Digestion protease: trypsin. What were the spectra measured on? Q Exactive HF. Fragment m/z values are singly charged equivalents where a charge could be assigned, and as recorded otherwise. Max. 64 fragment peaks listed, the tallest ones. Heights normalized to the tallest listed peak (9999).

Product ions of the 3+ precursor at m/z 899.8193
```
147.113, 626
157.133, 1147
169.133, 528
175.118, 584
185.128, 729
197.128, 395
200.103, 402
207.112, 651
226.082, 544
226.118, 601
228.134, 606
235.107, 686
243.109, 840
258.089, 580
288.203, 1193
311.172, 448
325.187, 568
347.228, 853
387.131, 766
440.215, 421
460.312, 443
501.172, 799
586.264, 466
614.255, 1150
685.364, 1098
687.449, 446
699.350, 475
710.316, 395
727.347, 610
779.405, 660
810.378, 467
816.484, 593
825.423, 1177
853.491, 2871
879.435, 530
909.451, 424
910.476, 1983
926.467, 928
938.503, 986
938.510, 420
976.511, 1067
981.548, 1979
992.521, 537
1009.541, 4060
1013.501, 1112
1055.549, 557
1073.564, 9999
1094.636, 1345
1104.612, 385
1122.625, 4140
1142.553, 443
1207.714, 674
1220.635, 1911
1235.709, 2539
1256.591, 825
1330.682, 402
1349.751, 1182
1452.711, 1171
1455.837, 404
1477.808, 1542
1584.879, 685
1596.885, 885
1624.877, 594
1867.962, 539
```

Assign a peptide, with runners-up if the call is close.
ALSQERPQVLLNQFPC[Carbamidomethyl]ENLLTVK, secure, 99%

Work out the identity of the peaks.
147.113: y1 +K, 347.228: y3 +TV, 460.312: y4 +L, 816.484: y7 +ENL, 976.511: y8 +C[Carbamidomethyl], 1073.564: y9 +P, 1220.635: y10 +F, 185.128: b2 +AL, 685.364: b6, 910.476: b8 +PQ, 1009.541: b9 +V, 1122.625: b10 +L, 1235.709: b11 +L, 1349.751: b12 +N, 1477.808: b13 +Q, 1624.877: b14 +F, 1055.549: y9-H2O, 1330.682: y11-H2O, 779.405: y13-H2O^2, 992.521: b9-NH3, 1104.612: b10-H2O, 157.133: a2, 981.548: a9, 1094.636: a10, 1207.714: a11, 1596.885: a14, 226.118: internal PQ, 228.134: internal QV, 243.109: internal NQ, 258.089: internal PC[Carbamidomethyl], 325.187: internal PQV, 387.131: internal PC[Carbamidomethyl]E, 501.172: internal PC[Carbamidomethyl]EN, 614.255: internal PC[Carbamidomethyl]ENL, 727.347: internal PC[Carbamidomethyl]ENLL

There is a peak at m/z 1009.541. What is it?
m/z 1009.541 corresponds to b9, i.e. the first 9 residues (ALSQERPQV), charge 1+.

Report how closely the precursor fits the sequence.
From the calculated m/z, 899.8179, an error of +1.5 ppm follows.